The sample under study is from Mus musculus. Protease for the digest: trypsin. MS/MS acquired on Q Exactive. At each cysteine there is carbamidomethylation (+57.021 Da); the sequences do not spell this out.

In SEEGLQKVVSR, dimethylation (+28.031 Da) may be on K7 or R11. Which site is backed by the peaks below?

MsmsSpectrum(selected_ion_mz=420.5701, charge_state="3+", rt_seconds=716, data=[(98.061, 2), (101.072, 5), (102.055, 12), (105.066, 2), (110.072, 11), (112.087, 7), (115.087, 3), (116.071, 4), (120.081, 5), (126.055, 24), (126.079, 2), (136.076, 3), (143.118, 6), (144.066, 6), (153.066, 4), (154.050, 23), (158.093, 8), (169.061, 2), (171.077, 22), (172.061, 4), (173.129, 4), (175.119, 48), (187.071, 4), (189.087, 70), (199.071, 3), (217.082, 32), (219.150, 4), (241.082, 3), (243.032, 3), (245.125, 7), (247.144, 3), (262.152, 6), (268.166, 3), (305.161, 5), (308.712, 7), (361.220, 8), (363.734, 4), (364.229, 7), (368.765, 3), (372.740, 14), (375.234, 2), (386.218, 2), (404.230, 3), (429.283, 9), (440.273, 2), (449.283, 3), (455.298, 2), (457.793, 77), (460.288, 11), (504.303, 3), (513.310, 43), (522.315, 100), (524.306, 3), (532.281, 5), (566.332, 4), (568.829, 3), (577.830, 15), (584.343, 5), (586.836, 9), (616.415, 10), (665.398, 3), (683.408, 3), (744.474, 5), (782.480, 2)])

Checked against y1 at 175.119, y3 at 361.220 and y4 at 460.288: K7 fits, no fit for R11. The modification sits at K7, so the peptide is SEEGLQK[+28.0313]VVSR.

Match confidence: good
Interpreted peaks:
- Q immonium, 101.072
- E immonium, 102.055
- R-NH3 immonium, 112.087
- y1-NH3, 158.093
- int. EG-H2O, 169.061
- y1, 175.119
- int. EG, 187.071
- a2, 189.087
- b2-H2O, 199.071
- b2, 217.082
- y2-NH3, 245.125
- y2, 262.152
- y5++, 308.712
- y3, 361.220
- y6-H2O++, 363.734
- y6-NH3++, 364.229
- y6++, 372.740
- y7++, 429.283
- y8-NH3++, 449.283
- int. GLQK[+28.0313], 455.298
- y8++, 457.793
- y4, 460.288
- y9-H2O++, 513.310
- y9++, 522.315
- y10-H2O++, 577.830
- y10++, 586.836
- y5, 616.415
- y6, 744.474